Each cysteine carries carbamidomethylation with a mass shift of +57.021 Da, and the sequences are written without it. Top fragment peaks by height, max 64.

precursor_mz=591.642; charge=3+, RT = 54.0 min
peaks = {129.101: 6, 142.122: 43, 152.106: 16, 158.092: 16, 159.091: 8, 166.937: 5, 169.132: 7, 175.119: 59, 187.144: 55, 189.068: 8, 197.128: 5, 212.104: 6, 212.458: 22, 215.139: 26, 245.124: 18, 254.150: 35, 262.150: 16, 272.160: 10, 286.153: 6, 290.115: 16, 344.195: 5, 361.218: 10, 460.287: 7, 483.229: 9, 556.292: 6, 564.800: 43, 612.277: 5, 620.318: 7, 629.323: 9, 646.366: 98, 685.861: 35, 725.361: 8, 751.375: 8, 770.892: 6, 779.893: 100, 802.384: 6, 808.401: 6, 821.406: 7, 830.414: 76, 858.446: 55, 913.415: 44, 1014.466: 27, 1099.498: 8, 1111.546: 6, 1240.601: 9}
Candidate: ITGMIENRPDWVVSR [confident]
Mods: none
Elemental formula: C77H125N23O23S
Backbone bonds with an ion: 12 of 14
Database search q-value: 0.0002
From protein: Isoleucine--tRNA ligase (ileS, N0BEV1)
Residues: 573-587
Precursor neutral mass: 1771.904 Da
Order taken from the database: N7-R8, P9-D10
Annotated peaks: 175.119 -> y1 | 262.150 -> y2 | 361.218 -> y3 | 460.287 -> y4 | 646.366 -> y5 | 858.446 -> y7 | 564.800 -> y9^2 | 629.323 -> y10^2 | 685.861 -> y11^2 | 751.375 -> y12^2 | 779.893 -> y13^2 | 830.414 -> y14^2 | 215.139 -> b2 | 272.160 -> b3 | 158.092 -> y1-17 | 245.124 -> y2-17 | 344.195 -> y3-17 | 1240.601 -> y10-17 | 620.318 -> y10-18^2 | 770.892 -> y13-18^2 | 821.406 -> y14-18^2 | 197.128 -> b2-18 | 254.150 -> b3-18 | 187.144 -> a2 | 189.068 -> GM internal | 286.153 -> WV internal | 290.115 -> TGM internal | 483.229 -> NRPD internal | 159.091 -> immonium W

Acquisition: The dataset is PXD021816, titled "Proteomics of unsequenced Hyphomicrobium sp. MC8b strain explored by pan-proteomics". The specimen is from Hyphomicrobium sp. MC8b. Sample conditions: strain: MC8b; material: cells; medium: mineral minimal medium; time: exponential phase; genome: PRJEB40967. The peptides result from digestion with trypsin. The spectra were recorded on Q Exactive HF.